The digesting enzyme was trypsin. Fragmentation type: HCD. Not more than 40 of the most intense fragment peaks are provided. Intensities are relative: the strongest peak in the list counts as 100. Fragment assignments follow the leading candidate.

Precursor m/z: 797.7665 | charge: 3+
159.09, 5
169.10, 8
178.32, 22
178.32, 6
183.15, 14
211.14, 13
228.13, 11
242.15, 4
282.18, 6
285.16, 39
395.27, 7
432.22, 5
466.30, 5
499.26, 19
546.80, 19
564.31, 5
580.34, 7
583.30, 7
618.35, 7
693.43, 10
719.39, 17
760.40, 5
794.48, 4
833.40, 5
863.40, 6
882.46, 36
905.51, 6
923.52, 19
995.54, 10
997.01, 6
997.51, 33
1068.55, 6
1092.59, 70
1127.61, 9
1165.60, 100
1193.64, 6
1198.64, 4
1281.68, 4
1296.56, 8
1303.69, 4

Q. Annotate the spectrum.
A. 618.35 y(5), 719.39 y(6) +T, 882.46 y(7) +Y, 995.54 y(8) +L, 1092.59 y(9) +P, 546.80 y(9)^2, 1193.64 y(10) +T, 169.10 b(2) +AP, 282.18 b(3) +I, 395.27 b(4) +L, 466.30 b(5) +A, 580.34 b(6) +N, 693.43 b(7) +I, 794.48 b(8) +T, 923.52 b(9) +E, 1127.61 b(11) +FG, 1198.64 b(12) +A, 1303.69 y(12)-H2O, 905.51 b(9)-H2O, 1281.68 b(13)-H2O, 183.15 internal PI-CO, 211.14 internal PI, 228.13 internal NI, 242.15 internal QL

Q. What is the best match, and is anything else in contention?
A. {"APILANITEFGATPLYTTEQLK": "99%"}

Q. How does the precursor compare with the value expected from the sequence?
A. Expected m/z 797.7651; deviation +1.8 ppm.

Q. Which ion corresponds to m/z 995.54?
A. m/z 995.54, ion y(8), the last 8 residues (LYTTEQLK), charge 1+.